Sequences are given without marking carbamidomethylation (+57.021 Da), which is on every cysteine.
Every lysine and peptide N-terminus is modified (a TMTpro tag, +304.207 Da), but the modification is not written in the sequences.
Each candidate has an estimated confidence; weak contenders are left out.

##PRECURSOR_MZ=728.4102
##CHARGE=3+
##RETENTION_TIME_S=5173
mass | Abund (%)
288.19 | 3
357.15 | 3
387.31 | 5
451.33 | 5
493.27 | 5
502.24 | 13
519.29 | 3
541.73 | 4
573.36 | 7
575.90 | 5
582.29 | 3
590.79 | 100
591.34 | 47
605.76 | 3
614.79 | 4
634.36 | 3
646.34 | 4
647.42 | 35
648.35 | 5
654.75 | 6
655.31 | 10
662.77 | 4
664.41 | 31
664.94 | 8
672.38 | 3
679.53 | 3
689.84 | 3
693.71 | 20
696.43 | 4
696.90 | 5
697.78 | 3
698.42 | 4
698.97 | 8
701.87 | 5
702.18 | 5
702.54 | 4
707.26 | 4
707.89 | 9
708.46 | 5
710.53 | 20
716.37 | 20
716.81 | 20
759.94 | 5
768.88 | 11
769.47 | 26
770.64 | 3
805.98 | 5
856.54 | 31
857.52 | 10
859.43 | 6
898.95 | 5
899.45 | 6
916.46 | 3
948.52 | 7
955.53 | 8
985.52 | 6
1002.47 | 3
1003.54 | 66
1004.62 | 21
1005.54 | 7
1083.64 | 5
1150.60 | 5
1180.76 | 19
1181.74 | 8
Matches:
  TIQPDGSPQVSPVWVLR: firm, 99%
Mods: only the fixed ones; Formula: C93[13C]7H160N24[15N]2O28; Precursor error: +0.8 ppm; Backbone bonds with an ion: 13 of 16; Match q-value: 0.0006; Protein: Putative oxidoreductase (KY5_3731c, A0A291QAM4); Species: Streptomyces formicae; Specificity: one end was not made by the enzyme; Order not shown by the fragments: T1-I2, P4-D5, L16-R17
Peak annotations: y2 = 288.19 | y3 = 387.31 | b7^2+ or b2-NH3 = 502.24 | b2 = 519.29 | y4 = 573.36 | y10^2+ = 590.79 | b9^2+ = 614.79 | y11^2+ = 634.36 | b3 = 647.42 | b3 iso1 = 648.35 | y5-NH3 or b10-H2O^2+ = 655.31 | b10^2+ = 664.41 | y5 = 672.38 | b11^2+ = 707.89 | y14^2+ = 768.88 | y6 = 769.47 | y6 iso1 = 770.64 | b13^2+ = 805.98 | y7 = 856.54 | y7 iso1 = 857.52 | b5 = 859.43 | b14^2+ = 898.95 | b6 = 916.46 | b15^2+ = 948.52 | y8 = 955.53 | b7-H2O = 985.52 | b7 = 1003.54 | b7 iso1 = 1004.62 | y9 = 1083.64 | y10 = 1180.76 | y10 iso1 = 1181.74

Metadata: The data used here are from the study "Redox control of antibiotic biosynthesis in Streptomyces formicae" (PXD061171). Sample origin: Streptomyces formicae. Conditions of this sample: material: whole-cell biomass; medium: SFM agar; time: 5 days growth. The enzyme used for digestion was trypsin. Spectra were recorded on Orbitrap Eclipse using CID fragmentation. Fragment masses are of low resolution, good to about 0.5 m/z.